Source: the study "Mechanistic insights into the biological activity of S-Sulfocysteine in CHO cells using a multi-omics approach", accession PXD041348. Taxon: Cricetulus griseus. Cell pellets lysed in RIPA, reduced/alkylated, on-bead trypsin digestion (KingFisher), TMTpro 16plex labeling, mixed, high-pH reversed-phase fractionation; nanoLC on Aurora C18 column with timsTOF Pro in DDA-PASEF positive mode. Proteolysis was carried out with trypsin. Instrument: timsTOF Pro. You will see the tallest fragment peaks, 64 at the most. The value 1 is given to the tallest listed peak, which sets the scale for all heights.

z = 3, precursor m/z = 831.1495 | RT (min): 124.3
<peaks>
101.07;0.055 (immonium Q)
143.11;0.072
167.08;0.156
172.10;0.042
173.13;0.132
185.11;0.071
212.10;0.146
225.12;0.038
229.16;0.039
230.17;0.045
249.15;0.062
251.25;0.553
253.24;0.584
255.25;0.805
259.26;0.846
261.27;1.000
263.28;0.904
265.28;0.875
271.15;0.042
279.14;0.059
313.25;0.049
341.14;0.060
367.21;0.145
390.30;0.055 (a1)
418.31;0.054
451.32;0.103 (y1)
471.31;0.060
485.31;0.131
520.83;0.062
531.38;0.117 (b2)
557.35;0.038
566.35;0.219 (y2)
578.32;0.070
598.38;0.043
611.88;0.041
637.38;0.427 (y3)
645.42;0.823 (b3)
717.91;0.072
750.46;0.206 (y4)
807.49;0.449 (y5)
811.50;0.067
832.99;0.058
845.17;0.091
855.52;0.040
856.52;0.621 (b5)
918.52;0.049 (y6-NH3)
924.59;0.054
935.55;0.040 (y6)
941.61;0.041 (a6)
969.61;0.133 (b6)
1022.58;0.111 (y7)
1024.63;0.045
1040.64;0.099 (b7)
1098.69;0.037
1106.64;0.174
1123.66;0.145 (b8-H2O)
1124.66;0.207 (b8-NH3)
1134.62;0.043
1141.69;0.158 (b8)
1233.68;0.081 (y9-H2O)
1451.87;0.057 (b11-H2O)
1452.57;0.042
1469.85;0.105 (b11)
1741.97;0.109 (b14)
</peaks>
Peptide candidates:
* [TMTpro]-LINPNIATVQTSQGLADK[TMTpro] (99%)
PTMs: a TMTpro tag on the N-terminus and a TMTpro tag on K18
Calculated monoisotopic mass: 2490.4303 Da
Mass error: -1.4 ppm
Explained intensity: 36%
Cleavages seen: 13 of 17
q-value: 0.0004
Precursor neutral mass: 2490.427 Da
Order taken from the database: L1-I2, P4-N5, V9-T11